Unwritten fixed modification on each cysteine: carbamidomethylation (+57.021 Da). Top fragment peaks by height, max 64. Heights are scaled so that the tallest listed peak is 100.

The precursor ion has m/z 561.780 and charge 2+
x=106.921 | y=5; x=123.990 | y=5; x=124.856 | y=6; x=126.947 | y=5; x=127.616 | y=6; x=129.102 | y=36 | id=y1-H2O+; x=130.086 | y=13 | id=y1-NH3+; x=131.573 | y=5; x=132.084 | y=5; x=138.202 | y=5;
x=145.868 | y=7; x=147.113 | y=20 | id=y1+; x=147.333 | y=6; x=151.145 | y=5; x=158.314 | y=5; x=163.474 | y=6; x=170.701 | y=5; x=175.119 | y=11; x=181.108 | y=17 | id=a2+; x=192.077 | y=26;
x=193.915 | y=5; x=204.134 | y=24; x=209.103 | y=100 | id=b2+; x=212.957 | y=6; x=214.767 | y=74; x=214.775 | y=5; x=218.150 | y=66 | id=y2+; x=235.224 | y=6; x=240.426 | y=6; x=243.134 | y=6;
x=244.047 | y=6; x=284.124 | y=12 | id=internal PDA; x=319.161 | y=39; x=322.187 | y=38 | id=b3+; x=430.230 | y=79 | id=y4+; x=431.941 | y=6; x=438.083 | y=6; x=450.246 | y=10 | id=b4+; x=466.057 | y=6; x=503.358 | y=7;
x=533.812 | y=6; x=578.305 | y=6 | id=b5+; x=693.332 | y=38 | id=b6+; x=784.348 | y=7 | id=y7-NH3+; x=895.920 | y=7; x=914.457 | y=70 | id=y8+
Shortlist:
1. AHLQQDPDAK	secure, 99%
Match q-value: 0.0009; Source protein: S-adenosylmethionine synthase isoform type-2 (MAT2A, P31153); Location: 44-53; Cleavage: one end was not made by the enzyme; Residues the ladder does not order: A1-H2, P7-D8

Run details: Material from Homo sapiens was analysed. Cleavage enzyme: trypsin. Mass spectrometer: Q Exactive HF. Note that fragments of known charge are reported as if singly charged.